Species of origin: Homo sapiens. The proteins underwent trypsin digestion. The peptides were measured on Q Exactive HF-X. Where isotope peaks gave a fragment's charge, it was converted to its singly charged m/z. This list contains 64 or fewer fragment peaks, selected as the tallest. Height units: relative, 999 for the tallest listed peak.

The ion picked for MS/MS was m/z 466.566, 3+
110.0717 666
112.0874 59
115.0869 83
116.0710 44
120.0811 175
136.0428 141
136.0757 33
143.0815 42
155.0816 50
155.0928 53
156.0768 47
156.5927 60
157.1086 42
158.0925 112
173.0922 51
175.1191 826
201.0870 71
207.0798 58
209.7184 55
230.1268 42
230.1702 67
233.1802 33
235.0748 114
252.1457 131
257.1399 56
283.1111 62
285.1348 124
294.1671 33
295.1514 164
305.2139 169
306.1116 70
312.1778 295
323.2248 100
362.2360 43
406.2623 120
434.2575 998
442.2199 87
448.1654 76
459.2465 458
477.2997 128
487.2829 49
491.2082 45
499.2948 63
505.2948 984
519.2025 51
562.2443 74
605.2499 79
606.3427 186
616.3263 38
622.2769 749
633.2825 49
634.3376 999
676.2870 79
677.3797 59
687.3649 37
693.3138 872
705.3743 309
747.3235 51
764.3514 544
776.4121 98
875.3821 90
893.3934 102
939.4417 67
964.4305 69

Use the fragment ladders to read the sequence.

Converting the precursor at m/z 466.566 (3+) to neutral mass gives 1396.676 Da.

Starting from water plus a proton (19.018), the y series reads from the C-terminus:
y1 175.1191: +156.1013 = R
y2 312.1778: +137.0587 = H
y3 459.2465: +147.0687 = F
y4 622.2769: +163.0304 = M(+31.99)
y5 693.3138: +71.0369 = A
y6 764.3514: +71.0376 = A
y7 893.3934: +129.0420 = E
y8 964.4305: +71.0371 = A
From the final y ion to the whole peptide (MH+): 433.25 = E with the terminal +304.21

For the b series, read from the N-terminus and start from a proton (1.007):
b1 434.2575: +433.2502 = E with the terminal +304.21
b2 505.2948: +71.0373 = A
b3 634.3376: +129.0428 = E
b4 705.3743: +71.0367 = A
b5 776.4121: +71.0378 = A
b6 939.4417: +163.0296 = M(+31.99)
From the last b ion up to MH+ less water: 440.23 = a gap of unknown composition

The peptide [TMTpro]-EAEAAM[Dioxidation]FHR is the match, with a theoretical mass of 1396.673 Da.

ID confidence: 90%
Peak annotations: 110.0717 [immonium H]; 112.0874 [immonium R-NH3]; 115.0869 [AA-CO internal]; 120.0811 [immonium F]; 143.0815 [AA internal]; 156.5927 [y2++]; 157.1086 [y1-H2O]; 158.0925 [y1-NH3]; 173.0922 [AE-CO internal]; 175.1191 [y1]; 201.0870 [AE internal]; 207.0798 [AM[Dioxidation]-CO internal]; 230.1268 [y3++]; 235.0748 [AM[Dioxidation] internal]; 257.1399 [FH-CO internal]; 285.1348 [FH internal]; 294.1671 [y2-H2O]; 295.1514 [y2-NH3]; 305.2139 [tag ion]; 306.1116 [AAM[Dioxidation] internal]; 312.1778 [y2]; 406.2623 [a1]; 434.2575 [b1]; 442.2199 [y3-NH3]; 448.1654 [M[Dioxidation]FH internal]; 459.2465 [y3]; 477.2997 [a2]; 487.2829 [b2-H2O]; 505.2948 [b2]; 519.2025 [AM[Dioxidation]FH internal]; 605.2499 [y4-NH3]; 606.3427 [a3]; 616.3263 [b3-H2O]; 622.2769 [y4]; 634.3376 [b3]; 676.2870 [y5-NH3]; 677.3797 [a4]; 687.3649 [b4-H2O]; 693.3138 [y5]; 705.3743 [b4]; 747.3235 [y6-NH3]; 764.3514 [y6]; 776.4121 [b5]; 875.3821 [y7-H2O]; 893.3934 [y7]; 939.4417 [b6]; 964.4305 [y8]